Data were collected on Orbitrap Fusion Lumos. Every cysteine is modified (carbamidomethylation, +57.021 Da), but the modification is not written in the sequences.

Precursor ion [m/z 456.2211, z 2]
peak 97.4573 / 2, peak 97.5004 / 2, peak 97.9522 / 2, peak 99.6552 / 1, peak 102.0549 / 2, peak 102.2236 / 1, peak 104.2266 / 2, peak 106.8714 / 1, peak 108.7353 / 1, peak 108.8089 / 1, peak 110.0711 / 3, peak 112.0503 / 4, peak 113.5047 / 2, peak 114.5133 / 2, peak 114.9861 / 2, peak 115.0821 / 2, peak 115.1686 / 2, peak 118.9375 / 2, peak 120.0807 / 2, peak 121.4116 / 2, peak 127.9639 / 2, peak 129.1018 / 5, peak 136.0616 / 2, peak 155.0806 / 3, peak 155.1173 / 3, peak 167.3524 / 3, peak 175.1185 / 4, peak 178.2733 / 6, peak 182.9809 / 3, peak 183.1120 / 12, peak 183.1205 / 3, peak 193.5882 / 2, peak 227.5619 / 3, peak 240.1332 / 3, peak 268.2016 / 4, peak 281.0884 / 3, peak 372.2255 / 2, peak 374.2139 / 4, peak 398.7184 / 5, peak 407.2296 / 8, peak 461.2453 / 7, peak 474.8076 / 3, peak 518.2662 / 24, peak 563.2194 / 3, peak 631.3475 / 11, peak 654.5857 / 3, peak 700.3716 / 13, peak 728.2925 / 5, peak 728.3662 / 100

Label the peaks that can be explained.
  175.1185 y1
  374.2139 y4
  461.2453 y5
  518.2662 y6
  631.3475 y7
  281.0884 b2
  700.3716 y8-98
  183.1120 b2-98
  407.2296 parent-98^2+

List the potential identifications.
1. IS[+79.9663]LGSGAAR (99%)

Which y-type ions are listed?
y1, y4, y5, y6 and y7.